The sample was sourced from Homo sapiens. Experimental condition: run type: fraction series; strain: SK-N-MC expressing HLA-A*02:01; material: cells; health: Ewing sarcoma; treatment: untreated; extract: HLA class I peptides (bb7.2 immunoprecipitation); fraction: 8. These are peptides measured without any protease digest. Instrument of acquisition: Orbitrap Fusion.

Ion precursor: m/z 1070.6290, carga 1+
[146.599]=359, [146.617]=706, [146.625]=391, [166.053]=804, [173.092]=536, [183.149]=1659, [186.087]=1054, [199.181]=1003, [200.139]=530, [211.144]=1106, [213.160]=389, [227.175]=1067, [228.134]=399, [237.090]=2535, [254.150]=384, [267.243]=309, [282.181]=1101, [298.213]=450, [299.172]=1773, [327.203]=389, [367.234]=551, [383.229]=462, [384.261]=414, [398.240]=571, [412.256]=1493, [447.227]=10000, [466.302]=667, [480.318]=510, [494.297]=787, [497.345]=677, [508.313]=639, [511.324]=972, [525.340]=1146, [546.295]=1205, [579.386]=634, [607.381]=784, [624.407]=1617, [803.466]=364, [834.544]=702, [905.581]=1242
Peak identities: 166.053 -> y1 +M[+15.9949], 237.090 -> y2 +A, 447.227 -> y4 +PI, 546.295 -> y5 +V, 227.175 -> b2 +LL, 298.213 -> b3 +A, 412.256 -> b4 +N, 525.340 -> b5 +I, 624.407 -> b6 +V, 834.544 -> b8 +PI, 905.581 -> b9 +A, 173.092 -> y2-CH4SO, 383.229 -> y4-CH4SO, 508.313 -> b5-NH3, 607.381 -> b6-NH3, 199.181 -> a2, 384.261 -> a4, 497.345 -> a5, 183.149 -> int(PI-CO), 186.087 -> int(AN), 200.139 -> int(NI-CO), 211.144 -> int(PI), 213.160 -> int(IV), 228.134 -> int(NI), 282.181 -> int(PIA), 299.172 -> int(LAN), 327.203 -> int(NIV), 398.240 -> int(ANIV)
Best candidate: LLANIVPIAM[+15.9949]
Estimated confidence: high
Modifications: oxidation on M10
Precursor error: +1.1 ppm
Share of listed intensity explained: 84%
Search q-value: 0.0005